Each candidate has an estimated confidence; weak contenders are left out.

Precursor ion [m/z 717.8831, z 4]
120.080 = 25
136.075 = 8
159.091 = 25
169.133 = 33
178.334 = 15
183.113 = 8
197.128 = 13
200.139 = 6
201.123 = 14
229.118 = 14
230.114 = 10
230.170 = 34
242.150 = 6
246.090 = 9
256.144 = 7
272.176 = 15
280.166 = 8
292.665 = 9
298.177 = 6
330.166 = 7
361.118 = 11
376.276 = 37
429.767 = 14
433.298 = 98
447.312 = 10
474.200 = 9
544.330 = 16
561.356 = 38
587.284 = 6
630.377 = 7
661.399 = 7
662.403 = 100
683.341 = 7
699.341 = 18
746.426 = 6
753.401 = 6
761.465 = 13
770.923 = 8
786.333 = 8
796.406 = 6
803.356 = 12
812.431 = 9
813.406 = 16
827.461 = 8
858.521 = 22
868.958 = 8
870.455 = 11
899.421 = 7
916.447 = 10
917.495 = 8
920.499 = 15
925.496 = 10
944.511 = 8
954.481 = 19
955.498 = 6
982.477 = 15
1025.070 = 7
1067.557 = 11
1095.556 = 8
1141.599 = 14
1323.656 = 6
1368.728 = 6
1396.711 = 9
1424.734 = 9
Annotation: immonium W = 159.091 | int(PV-CO) = 169.133 | int(PV) = 197.128 | a2 = 201.123 | b2 = 229.118 | int(TQ) = 230.114 | intact tag = 230.170 | int(LQ) = 242.150 | int(MN) = 246.090 | int(PVT-H2O) = 280.166 | int(PVT) = 298.177 | int(LTD) = 330.166 | int(DMN) = 361.118 | y1 = 376.276 | y6(2+) = 429.767 | y2 = 433.298 | b4 = 474.200 | y3-NH3 = 544.330 | y3 = 561.356 | b5 = 587.284 | y4 = 662.403 | y5 = 761.465 | y11(2+) = 770.923 | b7-NH3 = 786.333 | b7 = 803.356 | y12(2+) = 827.461 | y6 = 858.521 | b8-NH3 = 899.421 | b8 = 916.447 | y14(2+) = 920.499 | y16-NH3(2+) = 1025.070 | b19-NH3(2+) = 1095.556
Putative peptide: IDMNLTDLLGELQRDPWPVTQGK[TMT6plex] (confidence 99%)
Modifications: a TMT 6/10/11-plex tag on K23; Molecular formula: C124[13C]4H207N32[15N]O39S; Theoretical neutral mass: 2867.5054 Da; Precursor error: -0.7 ppm; Matched intensity: 66%; Source protein: Protein transport protein Sec23B (SEC23B, Q15437); Observed mass: 2867.503 Da; Order not shown by the fragments: I1-D2, M3-N4, T6-D7, G10-E11, Q13-W17

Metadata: In terms of species, the sample is from Homo sapiens. Proteins extracted in 8 M urea, reduced, alkylated, trypsin digested 14 h, TMT sixplex labelled, pooled, desalted, HPLC fractionated; nano-LC-MS/MS on Orbitrap Fusion Lumos in data-dependent acquisition. Conditions of this sample: material: cultured cells. Cleaved with trypsin. Acquisition details: instrument Orbitrap Fusion Lumos, fragmentation HCD.